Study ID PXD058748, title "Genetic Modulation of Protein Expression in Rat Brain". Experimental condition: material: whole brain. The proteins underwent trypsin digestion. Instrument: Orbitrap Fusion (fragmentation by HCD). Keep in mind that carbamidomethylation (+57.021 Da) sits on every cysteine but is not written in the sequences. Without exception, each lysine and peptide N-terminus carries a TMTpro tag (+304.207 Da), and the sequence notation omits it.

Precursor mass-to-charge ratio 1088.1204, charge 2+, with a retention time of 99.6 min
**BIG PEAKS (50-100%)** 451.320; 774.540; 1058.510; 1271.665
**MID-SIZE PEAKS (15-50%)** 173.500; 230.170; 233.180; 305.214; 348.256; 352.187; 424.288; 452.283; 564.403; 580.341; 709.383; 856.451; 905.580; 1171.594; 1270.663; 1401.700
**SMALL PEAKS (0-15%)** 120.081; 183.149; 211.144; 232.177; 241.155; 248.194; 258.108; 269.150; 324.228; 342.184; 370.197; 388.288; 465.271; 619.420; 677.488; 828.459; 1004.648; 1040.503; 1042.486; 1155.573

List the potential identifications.
- FQEFSDIVMPLIK - secure, 99%

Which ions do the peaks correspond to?
- y_1, 451.32
- y_4, 774.54
- b_6, 1058.51
- b_1, 452.28
- b_3, 709.38
- y_2, 564.40
- b_2, 580.34
- b_7, 1171.59
- y_5, 905.58
- b_8, 1270.66
- tag ion, 305.21
- a_1, 424.29
- b_4, 856.45
- b_9, 1401.70
- int PL, 211.14
- int PL-CO, 183.15
- immonium F, 120.08
- a_4, 828.46
- int PLI, 324.23
- int QE, 258.11
- b_6-H2O, 1040.50
- y_3, 677.49
- int MPL, 342.18
- y_6, 1004.65

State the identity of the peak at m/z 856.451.
The ion b_4 accounts for m/z 856.451: the first 4 residues (FQEF), charge 1+.